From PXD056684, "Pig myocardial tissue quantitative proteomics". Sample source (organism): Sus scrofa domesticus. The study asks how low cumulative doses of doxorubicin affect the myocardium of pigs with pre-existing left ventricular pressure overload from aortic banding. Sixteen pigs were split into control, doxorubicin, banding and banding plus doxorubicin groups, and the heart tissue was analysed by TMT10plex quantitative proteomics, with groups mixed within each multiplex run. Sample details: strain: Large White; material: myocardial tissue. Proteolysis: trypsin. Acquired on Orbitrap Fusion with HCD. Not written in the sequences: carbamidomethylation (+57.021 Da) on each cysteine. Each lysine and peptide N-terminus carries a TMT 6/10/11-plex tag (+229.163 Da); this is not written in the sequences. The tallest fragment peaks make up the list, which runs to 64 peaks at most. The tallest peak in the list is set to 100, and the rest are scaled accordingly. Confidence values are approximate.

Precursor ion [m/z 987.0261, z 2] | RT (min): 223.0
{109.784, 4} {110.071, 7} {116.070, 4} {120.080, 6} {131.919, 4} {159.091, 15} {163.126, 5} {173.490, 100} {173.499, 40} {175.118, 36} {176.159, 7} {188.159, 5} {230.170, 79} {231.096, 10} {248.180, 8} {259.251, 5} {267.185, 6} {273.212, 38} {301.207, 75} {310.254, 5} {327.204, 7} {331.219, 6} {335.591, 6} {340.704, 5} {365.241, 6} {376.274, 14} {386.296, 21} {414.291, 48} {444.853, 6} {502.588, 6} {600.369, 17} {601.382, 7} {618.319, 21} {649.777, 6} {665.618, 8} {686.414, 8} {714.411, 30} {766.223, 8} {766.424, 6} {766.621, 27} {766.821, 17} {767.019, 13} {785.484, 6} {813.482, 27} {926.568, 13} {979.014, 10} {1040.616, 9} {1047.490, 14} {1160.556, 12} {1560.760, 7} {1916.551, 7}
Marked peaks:
  159.091 imm W
  175.118 y1
  230.170 cleaved tag
  231.096 int. TE
  273.212 a1
  301.207 b1
  327.204 int. NVI
  386.296 a2
  414.291 b2
  600.369 b3
  618.319 y5
  686.414 a4
  714.411 b4
  785.484 a5
  813.482 b5
  926.568 b6
  1040.616 b7
  1047.490 y8
Candidates:
#1 AIWNVINWENVTER (confidence 0.99)
Mods: only the fixed ones
Mass error: +0.4 ppm
Bond coverage: 9 of 13
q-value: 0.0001
Neutral mass: 1972.038 Da
Order taken from the database: W8-E9, N10-E13